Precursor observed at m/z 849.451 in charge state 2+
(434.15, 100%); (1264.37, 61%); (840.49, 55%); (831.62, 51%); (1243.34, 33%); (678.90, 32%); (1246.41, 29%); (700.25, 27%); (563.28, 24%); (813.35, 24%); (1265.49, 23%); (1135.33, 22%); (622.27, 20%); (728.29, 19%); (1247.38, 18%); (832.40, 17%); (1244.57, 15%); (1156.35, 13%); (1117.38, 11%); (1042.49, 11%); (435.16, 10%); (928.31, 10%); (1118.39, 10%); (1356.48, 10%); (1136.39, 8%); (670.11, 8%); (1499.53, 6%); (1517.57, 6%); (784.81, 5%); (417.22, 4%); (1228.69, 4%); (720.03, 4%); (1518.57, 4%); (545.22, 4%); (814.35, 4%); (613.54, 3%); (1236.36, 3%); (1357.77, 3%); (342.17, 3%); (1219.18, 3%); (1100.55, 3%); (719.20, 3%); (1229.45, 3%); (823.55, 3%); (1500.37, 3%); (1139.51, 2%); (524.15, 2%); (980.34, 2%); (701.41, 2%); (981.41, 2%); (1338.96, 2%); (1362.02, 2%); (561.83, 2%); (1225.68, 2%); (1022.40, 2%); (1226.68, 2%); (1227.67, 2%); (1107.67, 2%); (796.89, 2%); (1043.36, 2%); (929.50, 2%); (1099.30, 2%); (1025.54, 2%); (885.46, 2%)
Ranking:
  ELVLSNNDLHEPGVR[Label:13C(6)] | 99%
Modified residues: a heavy SILAC label on R15 | Chemical formula: C66[13C]6H118N22O25 | Intensity explained: 77% | Bonds covered: 12 of 14 | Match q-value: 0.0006 | Protein: Ribonuclease inhibitor (Rnh1, Q91VI7) | Precursor neutral mass: 1696.887 Da
Annotated peaks:
ion	m/z
y4	434.15
y5	563.28
y6	700.25
y7	813.35
y8	928.31
y9	1042.49
y10	1156.35
y11	1243.34
y11++	622.27
y12	1356.48
y12++	678.90
y13++	728.29
y14++	784.81
b3	342.17
b10	1135.33
b11	1264.37
b14	1517.57
y4-NH3	417.22
y5-H2O	545.22
y10-NH3	1139.51
b5-H2O	524.15
b9-H2O	980.34
b10-H2O	1117.38
b11-H2O	1246.41
b14-H2O	1499.53
a11	1236.36
precursor-H2O++	840.49
y4 isotope	435.16
y6 isotope	701.41
y7 isotope	814.35
y8 isotope	929.50
y9 isotope	1043.36
b10 isotope	1136.39
b11 isotope	1265.49
b14-H2O isotope	1500.37
b14 isotope	1518.57

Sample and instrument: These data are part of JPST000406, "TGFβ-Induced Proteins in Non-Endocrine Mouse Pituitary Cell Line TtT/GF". The specimen is from Mus musculus. Sample details: strain: TtT/GF; material: cultured cells; silac mix: vehicle (light) and SB431542 TGFβ receptor I inhibitor (heavy); fraction: fraction 4. Proteins were cut into peptides with trypsin. MS used: LTQ Orbitrap. The fragment scans are low resolution (about ±0.5 m/z).